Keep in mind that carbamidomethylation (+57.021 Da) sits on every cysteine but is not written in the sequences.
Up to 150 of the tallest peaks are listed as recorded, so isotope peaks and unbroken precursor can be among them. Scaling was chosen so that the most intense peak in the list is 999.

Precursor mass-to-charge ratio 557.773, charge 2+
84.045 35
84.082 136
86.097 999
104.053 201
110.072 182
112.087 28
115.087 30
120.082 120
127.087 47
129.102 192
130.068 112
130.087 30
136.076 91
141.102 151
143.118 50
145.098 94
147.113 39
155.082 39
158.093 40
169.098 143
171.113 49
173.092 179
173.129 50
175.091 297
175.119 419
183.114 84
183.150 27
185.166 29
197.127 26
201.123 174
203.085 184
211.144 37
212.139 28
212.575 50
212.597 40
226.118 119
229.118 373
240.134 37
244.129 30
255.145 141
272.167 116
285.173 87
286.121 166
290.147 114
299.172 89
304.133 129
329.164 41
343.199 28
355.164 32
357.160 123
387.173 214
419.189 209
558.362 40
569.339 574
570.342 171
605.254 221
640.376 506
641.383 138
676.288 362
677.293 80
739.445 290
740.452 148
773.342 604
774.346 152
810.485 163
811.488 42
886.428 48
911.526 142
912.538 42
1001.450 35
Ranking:
- IDLPAADEDR [99%]
Modified residues: none
Molecular formula: C46H75N13O19
Theoretical neutral mass: 1113.5302 Da
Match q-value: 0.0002
Protein match: Elongation factor 4 (lepA, A0A1I7MU48)
Fragment assignments:
  175.119 y1
  290.147 y2
  419.189 y3
  605.254 y5
  676.288 y6
  773.342 y7
  387.173 y7^2
  886.428 y8
  1001.450 y9
  229.118 b2
  158.093 y1-NH3
  201.123 a2
  141.102 int. PA-CO
  169.098 int. PA
  183.150 int. LP-CO
  211.144 int. LP
  240.134 int. PAA
  355.164 int. PAAD
  84.045 immonium E-H2O
  86.097 immonium L/I
  112.087 immonium R-NH3
  677.293 y6 13C
  774.346 y7 13C
Likely also present: MATAVAPLSPR/2 at m/z 557.31, with b2 203.085, b3 304.133, y5 569.339, y6 640.376, y7 739.445, y8 810.485, y9 911.526

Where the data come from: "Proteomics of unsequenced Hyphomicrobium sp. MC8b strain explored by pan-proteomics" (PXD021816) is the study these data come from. organism=Hyphomicrobium sp. MC8b. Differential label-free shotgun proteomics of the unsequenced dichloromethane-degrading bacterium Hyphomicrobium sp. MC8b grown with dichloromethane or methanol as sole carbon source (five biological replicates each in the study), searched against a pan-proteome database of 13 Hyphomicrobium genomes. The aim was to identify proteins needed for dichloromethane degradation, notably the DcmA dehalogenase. Sample details: strain: MC8b; material: cells; medium: mineral minimal medium; time: exponential phase; genome: PRJEB40967. Protease used: trypsin. Spectrometer: Q Exactive HF.